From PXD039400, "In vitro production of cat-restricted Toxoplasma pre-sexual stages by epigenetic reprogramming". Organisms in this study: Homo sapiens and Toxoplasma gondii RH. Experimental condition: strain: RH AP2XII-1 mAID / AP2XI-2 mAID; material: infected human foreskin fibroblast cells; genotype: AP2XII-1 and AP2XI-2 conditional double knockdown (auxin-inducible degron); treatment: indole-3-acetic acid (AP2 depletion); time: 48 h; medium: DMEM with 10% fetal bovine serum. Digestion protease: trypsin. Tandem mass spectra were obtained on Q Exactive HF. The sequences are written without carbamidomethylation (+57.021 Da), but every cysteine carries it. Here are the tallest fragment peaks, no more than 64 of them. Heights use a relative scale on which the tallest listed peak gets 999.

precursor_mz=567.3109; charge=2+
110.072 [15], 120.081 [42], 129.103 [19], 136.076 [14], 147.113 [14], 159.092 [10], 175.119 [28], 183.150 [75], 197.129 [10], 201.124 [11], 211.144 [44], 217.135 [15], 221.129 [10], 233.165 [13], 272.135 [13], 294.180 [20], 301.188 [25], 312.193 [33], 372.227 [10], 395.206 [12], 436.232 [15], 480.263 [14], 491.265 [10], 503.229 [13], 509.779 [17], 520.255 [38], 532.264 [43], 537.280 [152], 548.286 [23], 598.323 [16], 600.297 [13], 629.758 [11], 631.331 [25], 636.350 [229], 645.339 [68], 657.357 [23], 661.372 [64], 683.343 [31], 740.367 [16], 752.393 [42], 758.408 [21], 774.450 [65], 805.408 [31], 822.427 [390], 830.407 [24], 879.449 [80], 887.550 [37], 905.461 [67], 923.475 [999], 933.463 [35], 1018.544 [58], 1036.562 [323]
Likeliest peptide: PLTWVTFNR
Reliability: 99%
Mods: none
Bonds covered: 7 of 8
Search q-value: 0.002
Source protein: Eukaryotic translation initiation factor 3 subunit I (BN1205_083580, B9PTM0)
Neutral mass: 1132.607 Da
Order not shown by the fragments: F7-N8
Marked peaks:
mz,ion
175.119,y1 +R
436.232,y3 +FN
537.280,y4 +T
636.350,y5 +V
822.427,y6 +W
923.475,y7 +T
1036.562,y8 +L
211.144,b2 +PL
312.193,b3 +T
272.135,y2-NH3
520.255,y4-NH3
805.408,y6-NH3
905.461,y7-H2O
1018.544,y8-H2O
509.779,y8-H2O 2+
294.180,b3-H2O
480.263,b4-H2O
183.150,a2
201.124,internal VT
120.081,F immonium
159.092,W immonium